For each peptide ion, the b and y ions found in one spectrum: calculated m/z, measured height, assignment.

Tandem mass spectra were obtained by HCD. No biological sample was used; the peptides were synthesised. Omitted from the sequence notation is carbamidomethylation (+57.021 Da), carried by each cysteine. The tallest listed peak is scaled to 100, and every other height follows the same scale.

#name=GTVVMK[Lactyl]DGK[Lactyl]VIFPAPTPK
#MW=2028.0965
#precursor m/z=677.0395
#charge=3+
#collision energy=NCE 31
- 147.113  16 [y1+]
- 159.076  14 [b2+]
- 244.166  36 [y2+]
- 258.145  38 [b3+]
- 305.682  24 [y6++]
- 345.213  5 [y3+]
- 357.213  28 [b4+]
- 379.216  9 [y7++]
- 442.266  42 [y4+]
- 513.303  12 [y5+]
- 580.305  4 [b10++]
- 585.350  4 [y10++]
- 610.356  100 [y6+]
- 688.370  11 [b6+]
- 710.381  1 [b12++]
- 757.424  94 [y7+]
- 771.432  7 [y13++]
- 803.397  14 [b7+]
- 860.418  6 [b8+]
- 870.508  32 [y8+]
- 893.476  1 [b16++]
- 969.577  22 [y9+]
- 1060.534  20 [b9+]
- 1159.603  5 [b10+]
- 1226.714  2 [y11+]
- 1272.687  1 [b11+]
- 1541.857  1 [y13+]

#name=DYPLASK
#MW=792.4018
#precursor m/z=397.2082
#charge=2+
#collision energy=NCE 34
- 147.113  31 [y1+]
- 234.145  56 [y2+]
- 258.163  30 [y5++]
- 279.098  5 [b2+]
- 305.182  86 [y3+]
- 418.266  45 [y4+]
- 515.319  100 [y5+]

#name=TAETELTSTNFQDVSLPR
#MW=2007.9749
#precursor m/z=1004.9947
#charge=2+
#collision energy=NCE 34
- 173.092  8 [b2+]
- 175.119  100 [y1+]
- 272.172  34 [y2+]
- 302.135  8 [b3+]
- 385.256  11 [y3+]
- 472.288  52 [y4+]
- 1195.548  11 [b11+]
- 1737.818  22 [b16+]

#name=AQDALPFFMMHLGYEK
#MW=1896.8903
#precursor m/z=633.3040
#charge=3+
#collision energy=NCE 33
- 147.113  36 [y1+]
- 200.103  87 [b2+]
- 276.155  13 [y2+]
- 315.130  62 [b3+]
- 373.695  9 [y6++]
- 386.167  22 [b4+]
- 439.215  13 [y7++]
- 439.219  13 [y3+]
- 496.240  44 [y4+]
- 578.270  12 [y9++]
- 609.324  34 [y5+]
- 651.804  17 [y10++]
- 700.331  83 [y11++]
- 701.836  13 [b12++]
- 746.383  47 [y6+]
- 756.873  9 [y12++]
- 877.424  51 [y7+]
- 1008.464  59 [y8+]
- 1155.533  100 [y9+]
- 1302.601  50 [y10+]
- 1399.654  80 [y11+]

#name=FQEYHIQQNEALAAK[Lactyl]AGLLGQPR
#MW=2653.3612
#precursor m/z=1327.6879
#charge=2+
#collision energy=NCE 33
- 175.119  14 [y1+]
- 272.172  42 [y2+]
- 276.134  34 [b2+]
- 400.230  7 [y3+]
- 405.177  47 [b3+]
- 457.252  42 [y4+]
- 568.240  14 [b4+]
- 570.336  26 [y5+]
- 705.299  100 [b5+]
- 740.441  38 [y7+]
- 811.478  45 [y8+]
- 818.383  60 [b6+]
- 946.442  27 [b7+]
- 1011.595  24 [y9+]
- 1074.500  10 [b8+]
- 1082.632  37 [y10+]
- 1153.669  50 [y11+]
- 1266.753  26 [y12+]
- 1317.586  11 [b10+]
- 1337.790  40 [y13+]
- 1388.623  13 [b11+]
- 1466.833  18 [y14+]
- 1501.707  8 [b12+]
- 1580.875  31 [y15+]
- 1708.934  24 [y16+]
- 1836.993  30 [y17+]
- 1950.077  11 [y18+]

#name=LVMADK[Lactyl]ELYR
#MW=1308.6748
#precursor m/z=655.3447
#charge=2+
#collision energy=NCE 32
- 175.119  100 [y1+]
- 213.160  45 [b2+]
- 338.182  18 [y2+]
- 344.200  8 [b3+]
- 415.237  11 [b4+]
- 448.230  10 [y6++]
- 451.266  14 [y3+]
- 530.264  10 [b5+]
- 549.268  12 [y8++]
- 580.309  9 [y4+]
- 780.425  32 [y5+]
- 895.452  28 [y6+]
- 966.489  73 [y7+]
- 1097.530  71 [y8+]
- 1196.598  6 [y9+]

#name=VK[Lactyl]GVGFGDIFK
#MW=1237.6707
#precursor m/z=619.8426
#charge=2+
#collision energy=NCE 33
- 147.113  15 [y1+]
- 294.181  21 [y2+]
- 300.192  31 [b2+]
- 357.213  35 [b3+]
- 407.265  14 [y3+]
- 456.282  2 [b4+]
- 513.303  2 [b5+]
- 522.292  6 [y4+]
- 570.308  7 [y10++]
- 579.314  14 [y5+]
- 726.382  8 [y6+]
- 783.404  49 [y7+]
- 832.420  1 [b8+]
- 882.472  14 [y8+]
- 939.493  100 [y9+]
- 1139.609  12 [y10+]

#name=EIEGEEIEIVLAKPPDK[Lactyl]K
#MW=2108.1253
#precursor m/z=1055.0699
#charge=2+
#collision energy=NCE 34
- 147.113  2 [y1+]
- 243.134  11 [b2+]
- 347.229  14 [y2+]
- 372.177  7 [b3+]
- 429.198  4 [b4+]
- 462.256  2 [y3+]
- 558.241  8 [b5+]
- 559.309  8 [y4+]
- 656.361  100 [y5+]
- 687.283  14 [b6+]
- 711.932  1 [y12++]
- 727.393  1 [b13++]
- 784.456  15 [y6+]
- 800.367  8 [b7+]
- 855.493  10 [y7+]
- 929.410  8 [b8+]
- 968.578  15 [y8+]
- 1042.494  4 [b9+]
- 1067.646  15 [y9+]
- 1141.562  2 [b10+]
- 1180.730  9 [y10+]
- 1254.646  1 [b11+]
- 1309.773  9 [y11+]
- 1422.857  4 [y12+]
- 1551.899  2 [y13+]

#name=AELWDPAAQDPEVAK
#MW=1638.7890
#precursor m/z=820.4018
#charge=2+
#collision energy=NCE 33
- 147.113  28 [y1+]
- 201.087  100 [b2+]
- 218.150  31 [y2+]
- 314.171  34 [b3+]
- 317.218  11 [y3+]
- 500.250  13 [b4+]
- 513.267  8 [y10++]
- 543.314  79 [y5+]
- 615.277  8 [b5+]
- 658.341  13 [y6+]
- 786.399  7 [y7+]
- 857.436  8 [y8+]
- 928.473  10 [y9+]
- 982.463  7 [b9+]
- 1025.526  61 [y10+]
- 1140.553  18 [y11+]

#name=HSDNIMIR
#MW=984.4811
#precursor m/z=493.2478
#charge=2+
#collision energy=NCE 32
- 175.119  43 [y1+]
- 225.098  35 [b2+]
- 288.203  5 [y2+]
- 340.125  7 [b3+]
- 419.243  6 [y3+]
- 454.168  4 [b4+]
- 532.328  4 [y4+]
- 567.252  7 [b5+]
- 646.370  31 [y5+]
- 698.293  8 [b6+]
- 761.397  34 [y6+]
- 811.377  2 [b7+]
- 848.429  100 [y7+]